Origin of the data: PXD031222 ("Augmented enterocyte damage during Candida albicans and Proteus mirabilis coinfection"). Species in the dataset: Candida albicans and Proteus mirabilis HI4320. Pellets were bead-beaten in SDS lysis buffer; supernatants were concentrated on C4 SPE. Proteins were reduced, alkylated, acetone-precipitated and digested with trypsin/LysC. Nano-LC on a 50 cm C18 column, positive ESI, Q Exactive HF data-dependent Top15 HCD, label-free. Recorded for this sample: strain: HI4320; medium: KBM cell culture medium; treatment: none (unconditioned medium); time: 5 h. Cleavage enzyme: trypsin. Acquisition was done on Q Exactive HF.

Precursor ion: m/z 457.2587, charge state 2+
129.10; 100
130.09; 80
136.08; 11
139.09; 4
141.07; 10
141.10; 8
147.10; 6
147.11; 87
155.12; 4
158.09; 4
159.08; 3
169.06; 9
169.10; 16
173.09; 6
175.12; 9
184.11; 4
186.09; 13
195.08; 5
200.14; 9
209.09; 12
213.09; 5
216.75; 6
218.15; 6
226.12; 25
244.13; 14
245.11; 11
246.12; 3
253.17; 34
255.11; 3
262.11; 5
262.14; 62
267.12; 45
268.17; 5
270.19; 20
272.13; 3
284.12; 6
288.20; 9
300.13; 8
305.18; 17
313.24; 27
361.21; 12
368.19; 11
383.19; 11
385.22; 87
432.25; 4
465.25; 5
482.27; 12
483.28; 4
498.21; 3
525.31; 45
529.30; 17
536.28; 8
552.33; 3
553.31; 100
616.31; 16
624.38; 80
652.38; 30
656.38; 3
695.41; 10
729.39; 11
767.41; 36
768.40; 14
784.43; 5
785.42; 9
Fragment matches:
| m/z | ion |
|---|---|
| 129.10 | y1-H2O |
| 130.09 | y1-NH3 |
| 141.10 | int PA-CO |
| 147.11 | y1 |
| 169.10 | int PA |
| 213.09 | int DP |
| 244.13 | y2-H2O |
| 245.11 | y2-NH3 |
| 253.17 | b2-NH3 |
| 262.14 | y2 |
| 268.17 | int PAV |
| 270.19 | b2 |
| 272.13 | int RD |
| 361.21 | y3 |
| 368.19 | b3-NH3 |
| 383.19 | int DPAV |
| 385.22 | b3 |
| 432.25 | y4 |
| 465.25 | b4-NH3 |
| 482.27 | b4 |
| 525.31 | a5 |
| 529.30 | y5 |
| 536.28 | b5-NH3 |
| 553.31 | b5 |
| 624.38 | a6 |
| 652.38 | b6 |
| 767.41 | b7 |
Peptide call: LRDPAVDK
P(correct): 99%
Lower-ranked matches: n/a
Chemical formula: C39H68N12O13
Calculated monoisotopic mass: 912.5029 Da
Precursor error: -0.0 ppm
Matched intensity: 72%
Cleavages seen: 6 of 7
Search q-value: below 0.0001
Protein match: Serine acetyltransferase (cysE, B4F141)
Position in protein: 90-97
Organism: Proteus mirabilis
Precursor neutral mass: 912.503 Da